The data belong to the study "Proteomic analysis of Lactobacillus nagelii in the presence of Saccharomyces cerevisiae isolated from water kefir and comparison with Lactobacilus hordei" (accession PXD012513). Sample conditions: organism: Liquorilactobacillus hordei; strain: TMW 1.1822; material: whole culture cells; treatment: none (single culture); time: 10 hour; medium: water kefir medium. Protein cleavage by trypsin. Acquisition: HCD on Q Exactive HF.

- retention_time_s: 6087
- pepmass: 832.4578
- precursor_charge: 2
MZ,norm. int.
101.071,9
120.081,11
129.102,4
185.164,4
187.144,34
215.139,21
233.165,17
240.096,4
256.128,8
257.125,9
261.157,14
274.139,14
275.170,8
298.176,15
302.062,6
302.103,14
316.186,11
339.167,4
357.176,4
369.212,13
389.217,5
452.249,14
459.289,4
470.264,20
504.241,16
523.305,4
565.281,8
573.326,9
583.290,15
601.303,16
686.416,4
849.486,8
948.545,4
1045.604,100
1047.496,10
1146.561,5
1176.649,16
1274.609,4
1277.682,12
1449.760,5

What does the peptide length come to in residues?
16 amino acid residues.

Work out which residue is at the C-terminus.
Lysine (K).

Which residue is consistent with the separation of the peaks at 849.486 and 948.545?
Spacing 99.059 -> valine (V), residue mass 99.068.

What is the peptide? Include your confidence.
  TLTATMPVYLNALAGK [99%]

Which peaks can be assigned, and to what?
| m/z | ion |
|---|---|
| 129.10 | y1-H2O |
| 187.14 | a2 |
| 215.14 | b2 |
| 256.13 | internal-TAT-H2O |
| 274.14 | internal-TAT |
| 275.17 | y3 |
| 298.18 | b3-H2O |
| 316.19 | b3 |
| 369.21 | b4-H2O |
| 459.29 | y5 |
| 470.26 | b5-H2O |
| 523.31 | y10++ |
| 573.33 | y6 |
| 601.30 | b6-H2O |
| 686.42 | y7 |
| 849.49 | y8 |
| 948.55 | y9 |
| 1045.60 | y10 |
| 1176.65 | y11 |
| 1277.68 | y12 |
| 1449.76 | y14 |

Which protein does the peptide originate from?
Protein translocase subunit SecA (secA, A0A3Q8CLL5, Liquorilactobacillus nagelii), residues 107 to 122; number of other genes with the same peptide: 1.

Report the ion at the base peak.
m/z 1045.604 represents y10, namely the last 10 residues (PVYLNALAGK), charge 1+.